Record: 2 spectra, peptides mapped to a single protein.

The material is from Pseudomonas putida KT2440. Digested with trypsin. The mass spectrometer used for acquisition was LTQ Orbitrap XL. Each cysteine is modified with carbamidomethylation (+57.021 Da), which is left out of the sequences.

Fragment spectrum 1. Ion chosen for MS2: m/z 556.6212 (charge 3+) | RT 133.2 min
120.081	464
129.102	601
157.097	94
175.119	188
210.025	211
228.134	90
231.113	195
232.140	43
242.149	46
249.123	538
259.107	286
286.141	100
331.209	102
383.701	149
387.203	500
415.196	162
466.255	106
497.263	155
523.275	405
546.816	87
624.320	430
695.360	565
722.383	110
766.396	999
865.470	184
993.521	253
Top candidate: EFGVELGAVAATGPHGR [0.99]
Assignments: [(120.081, "Imm-F"), (129.102, "GV-CO internal"), (157.097, "GV internal"), (175.119, "y1"), (228.134, "GAV internal"), (232.140, "y2"), (242.149, "LGA internal"), (249.123, "a2"), (259.107, "b2-H2O"), (286.141, "GVE internal"), (383.701, "y8++"), (415.196, "b4-H2O"), (466.255, "y4"), (497.263, "y11++"), (523.275, "y5"), (624.320, "y6"), (695.360, "y7"), (766.396, "y8"), (865.470, "y9"), (993.521, "y11")]

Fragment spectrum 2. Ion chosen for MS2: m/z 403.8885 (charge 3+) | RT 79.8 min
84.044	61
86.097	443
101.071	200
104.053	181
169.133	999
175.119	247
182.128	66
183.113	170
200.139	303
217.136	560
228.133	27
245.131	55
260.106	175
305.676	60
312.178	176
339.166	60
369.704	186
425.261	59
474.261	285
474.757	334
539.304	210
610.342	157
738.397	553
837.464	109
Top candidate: LMQVGAANLHR [0.99]
Assignments: [(84.044, "Imm-Q-NH3"), (86.097, "Imm-L/I"), (101.071, "Imm-Q"), (104.053, "Imm-M"), (175.119, "y1"), (200.139, "QV-CO internal"), (217.136, "a2"), (228.133, "QV internal"), (245.131, "b2"), (260.106, "MQ internal"), (305.676, "y5++"), (312.178, "y2"), (369.704, "y7++"), (425.261, "y3"), (474.757, "y9-NH3++"), (539.304, "y4"), (610.342, "y5"), (738.397, "y7"), (837.464, "y8")]

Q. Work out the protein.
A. Acetyltransferase component of pyruvate dehydrogenase complex (aceF, Q88QZ6).

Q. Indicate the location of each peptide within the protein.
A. EFGVELGAVAATGPHGR (256-272), LMQVGAANLHR (326-336).

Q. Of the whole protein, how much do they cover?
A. 28 out of 546 residues (5%).